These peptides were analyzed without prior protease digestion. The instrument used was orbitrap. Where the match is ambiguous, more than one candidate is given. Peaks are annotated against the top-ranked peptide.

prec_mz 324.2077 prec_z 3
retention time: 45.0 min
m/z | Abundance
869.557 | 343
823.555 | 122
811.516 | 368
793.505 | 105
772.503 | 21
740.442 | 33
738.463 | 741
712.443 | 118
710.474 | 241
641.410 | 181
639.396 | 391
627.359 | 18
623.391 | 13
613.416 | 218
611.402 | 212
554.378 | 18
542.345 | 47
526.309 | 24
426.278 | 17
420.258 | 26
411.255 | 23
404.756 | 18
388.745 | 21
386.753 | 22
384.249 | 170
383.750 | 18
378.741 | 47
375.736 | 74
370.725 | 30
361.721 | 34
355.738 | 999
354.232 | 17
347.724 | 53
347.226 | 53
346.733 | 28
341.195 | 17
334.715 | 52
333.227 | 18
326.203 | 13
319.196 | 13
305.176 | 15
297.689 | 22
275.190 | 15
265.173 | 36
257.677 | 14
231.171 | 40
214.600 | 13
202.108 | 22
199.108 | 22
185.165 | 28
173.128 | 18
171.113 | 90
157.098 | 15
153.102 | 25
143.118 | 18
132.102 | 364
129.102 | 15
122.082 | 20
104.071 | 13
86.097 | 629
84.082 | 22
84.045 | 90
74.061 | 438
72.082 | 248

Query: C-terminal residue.
L/I (leucine or isoleucine).

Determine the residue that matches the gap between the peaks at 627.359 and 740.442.
Spacing 113.083 -> leucine or isoleucine (L/I), residue mass 113.084.

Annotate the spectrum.
132.102 y1+; 231.171 y2+; 772.503 y7+; 386.753 y7++; 869.557 y8+; 199.108 b2+; 627.359 b6+; 740.442 b7+; 370.725 b7++; 420.258 b8++; 426.278 y8-H2O++; 305.176 b6-H2O++; 361.721 b7-H2O++; 411.255 b8-H2O++; 74.061 a1+; 171.113 a2+; 712.443 a7+; 341.195 int. PSR; 526.309 int. PSRKG; 639.396 int. PSRKGL; 72.082 V immonium; 84.082 K-NH3 immonium; 86.097 L/I immonium

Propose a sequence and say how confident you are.
TPSRKGLVL (0.98)

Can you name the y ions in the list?
y1, y2, y7 and y8.